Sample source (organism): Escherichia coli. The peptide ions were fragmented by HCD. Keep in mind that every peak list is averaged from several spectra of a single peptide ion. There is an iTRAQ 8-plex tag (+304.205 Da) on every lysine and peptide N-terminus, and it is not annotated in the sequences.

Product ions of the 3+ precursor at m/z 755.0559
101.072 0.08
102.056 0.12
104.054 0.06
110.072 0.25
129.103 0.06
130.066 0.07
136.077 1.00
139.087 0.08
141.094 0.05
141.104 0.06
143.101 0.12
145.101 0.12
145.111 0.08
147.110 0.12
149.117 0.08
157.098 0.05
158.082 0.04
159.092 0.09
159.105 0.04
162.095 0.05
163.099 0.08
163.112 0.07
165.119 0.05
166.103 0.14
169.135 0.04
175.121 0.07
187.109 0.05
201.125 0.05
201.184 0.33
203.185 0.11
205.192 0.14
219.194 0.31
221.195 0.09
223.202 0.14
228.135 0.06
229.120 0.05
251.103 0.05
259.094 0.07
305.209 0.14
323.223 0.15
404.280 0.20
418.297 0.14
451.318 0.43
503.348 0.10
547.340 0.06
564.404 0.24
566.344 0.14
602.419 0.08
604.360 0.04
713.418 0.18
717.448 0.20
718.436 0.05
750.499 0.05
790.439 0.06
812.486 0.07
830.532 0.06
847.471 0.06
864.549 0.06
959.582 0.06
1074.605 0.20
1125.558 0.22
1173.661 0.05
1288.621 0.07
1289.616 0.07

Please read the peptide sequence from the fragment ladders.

The precursor at m/z 755.0559 with charge 3+ has a neutral mass of 2262.146 Da.

y ions in order from the C-terminus, measured from water plus a proton (19.018):
y1 451.318: +432.300 = K(+304.21)
y2 566.344: +115.026 = D
y3 713.418: +147.074 = F
y4 812.486: +99.068 = V
MH+ - last y ion: 1450.67 = a stretch that the mass alone does not identify

b series from the N-terminal end, starting value H+ (1.007):
b1 418.297: +417.290 = L/I with the terminal +304.21
b2 547.340: +129.043 = E
b3 604.360: +57.020 = G
b4 790.439: +186.079 = W
b5 847.471: +57.032 = G
b7 1125.558: +278.087 = a gap that could be D + Y, or M + M(+15.99)
b8 1288.621: +163.063 = Y

Joining the ladders at b 1288.621 and y 812.486: 163.05 = Y

Combined: LEGWG[278.087]YYVFDK. These steps give only the mass of each gap. Mass does not tell L from I, so L stands for either.

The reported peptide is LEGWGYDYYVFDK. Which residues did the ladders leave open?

The gap of 278.087 is YD, calculated 278.090.
Its calculated mass is 2262.146 Da, and the precursor gives 2262.146.

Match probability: 0.99
Identified fragments: 451.318 = y1 | 566.344 = y2 | 713.418 = y3 | 812.486 = y4 | 418.297 = b1 | 547.340 = b2 | 604.360 = b3 | 790.439 = b4 | 847.471 = b5 | 1125.558 = b7 | 1288.621 = b8 | 102.056 = imm. E | 136.077 = imm. Y | 159.092 = imm. W | 305.209 = whole tag | 1289.616 = b8 isotope